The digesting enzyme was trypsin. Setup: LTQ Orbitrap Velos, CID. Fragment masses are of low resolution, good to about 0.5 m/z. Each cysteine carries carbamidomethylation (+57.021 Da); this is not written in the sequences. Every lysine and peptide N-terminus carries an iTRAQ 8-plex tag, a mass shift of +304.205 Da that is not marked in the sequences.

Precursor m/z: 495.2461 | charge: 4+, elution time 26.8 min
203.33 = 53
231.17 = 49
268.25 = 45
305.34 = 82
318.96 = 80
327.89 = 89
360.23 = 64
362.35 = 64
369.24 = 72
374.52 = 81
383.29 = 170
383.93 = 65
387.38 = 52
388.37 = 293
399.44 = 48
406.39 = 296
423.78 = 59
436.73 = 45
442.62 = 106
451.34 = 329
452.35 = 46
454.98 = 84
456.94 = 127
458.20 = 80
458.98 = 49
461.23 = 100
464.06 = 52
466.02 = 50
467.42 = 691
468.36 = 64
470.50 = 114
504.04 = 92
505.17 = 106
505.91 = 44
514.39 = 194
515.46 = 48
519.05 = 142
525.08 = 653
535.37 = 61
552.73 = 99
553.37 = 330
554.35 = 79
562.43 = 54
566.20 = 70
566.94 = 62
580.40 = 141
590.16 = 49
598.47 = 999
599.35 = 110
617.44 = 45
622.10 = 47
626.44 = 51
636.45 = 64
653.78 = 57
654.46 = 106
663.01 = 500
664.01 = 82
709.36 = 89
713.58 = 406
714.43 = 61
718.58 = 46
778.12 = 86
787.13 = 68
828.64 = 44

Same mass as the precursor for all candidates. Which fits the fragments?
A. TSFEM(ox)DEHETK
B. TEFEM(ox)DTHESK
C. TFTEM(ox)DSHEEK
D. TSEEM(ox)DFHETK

(C)
Compare the matched b and y ions: 6 for A, 5 for B, 15 for C and 7 for D.

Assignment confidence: 99%
Marked peaks: y1 (451.34); y2 (580.40); y3 (709.36); y4^2 (423.78); y5^2 (467.42); y7^2 (598.47); y8^2 (663.01); y9^2 (713.58); b1 (406.39); b2 (553.37); b3 (654.46); b3^2 (327.89); b7^2 (566.94); y2-H2O (562.43); y10-H2O^2 (778.12); b2-H2O (535.37); b3-H2O (636.45); b5-H2O^2 (456.94); b6-H2O^2 (514.39); y6^2 or y10^3 (525.08); y1 M+1 (452.35); b2 M+1 (554.35)